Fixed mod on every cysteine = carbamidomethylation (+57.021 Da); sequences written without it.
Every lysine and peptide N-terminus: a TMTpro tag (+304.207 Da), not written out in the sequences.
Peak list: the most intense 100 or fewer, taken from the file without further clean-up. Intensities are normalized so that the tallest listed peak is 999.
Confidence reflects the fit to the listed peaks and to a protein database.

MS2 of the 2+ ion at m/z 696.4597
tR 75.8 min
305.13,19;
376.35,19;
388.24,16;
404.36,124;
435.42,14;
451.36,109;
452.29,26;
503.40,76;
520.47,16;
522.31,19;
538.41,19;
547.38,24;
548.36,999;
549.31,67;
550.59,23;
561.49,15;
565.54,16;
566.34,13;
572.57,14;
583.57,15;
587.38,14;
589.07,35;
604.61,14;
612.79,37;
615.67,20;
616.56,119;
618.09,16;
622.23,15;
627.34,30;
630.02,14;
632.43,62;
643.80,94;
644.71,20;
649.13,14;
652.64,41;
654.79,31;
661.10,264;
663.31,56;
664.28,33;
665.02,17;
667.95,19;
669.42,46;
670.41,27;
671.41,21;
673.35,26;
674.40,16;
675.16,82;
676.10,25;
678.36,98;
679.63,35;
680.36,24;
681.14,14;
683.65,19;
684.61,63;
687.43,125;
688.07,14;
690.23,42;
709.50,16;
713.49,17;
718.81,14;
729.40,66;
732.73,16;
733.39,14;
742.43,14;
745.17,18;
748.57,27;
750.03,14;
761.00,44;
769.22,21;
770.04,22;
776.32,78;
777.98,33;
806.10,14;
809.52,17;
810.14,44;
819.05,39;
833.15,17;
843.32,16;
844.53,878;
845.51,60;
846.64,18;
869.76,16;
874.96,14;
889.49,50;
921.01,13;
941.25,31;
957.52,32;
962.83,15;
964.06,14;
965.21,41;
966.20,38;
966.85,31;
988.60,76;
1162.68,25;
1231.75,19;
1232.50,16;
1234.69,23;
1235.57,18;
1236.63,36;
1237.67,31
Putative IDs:
1) VVILDPK (tentative)
2) VVLLDPK (tentative)
Ions assigned under the best match: 404.36 (b(1)) | 451.36 (y(1)) | 452.29 (y(1) isotope) | 503.40 (b(2)) | 548.36 (y(2)) | 549.31 (y(2) isotope) | 616.56 (b(3)) | 663.31 (y(3)) | 687.43 (precursor-H2O²⁺) | 729.40 (b(4)) | 776.32 (y(4)) | 844.53 (b(5)) | 845.51 (b(5) isotope) | 889.49 (y(5)) | 988.60 (y(6))

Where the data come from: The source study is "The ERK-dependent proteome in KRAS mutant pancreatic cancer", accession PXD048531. The analysed material came from Homo sapiens. The study maps ERK-dependent protein and phosphosite changes in KRAS mutant pancreatic cancer cell lines treated with the selective ERK1/2 inhibitor SCH772984 or DMSO for 1 and 24 h. Each cell line forms one TMTpro 16-plex set (quadruplicates per condition and time), fractionated by high-pH reversed phase and analysed for global proteome and Fe-NTA/TiO2-enriched phosphoproteome. Experimental condition: material: cultured cells; health: pancreatic ductal adenocarcinoma (KRAS mutant); extract: total peptides (global proteome); multiplexed conditions: SCH772984 1 uM vs vehicle (DMSO), 1 h and 24 h; fraction: 16. Digestion was done with trypsin. Instrument: Orbitrap Fusion Lumos, CID. Low-resolution MS/MS; allow 0.5 m/z on fragment masses.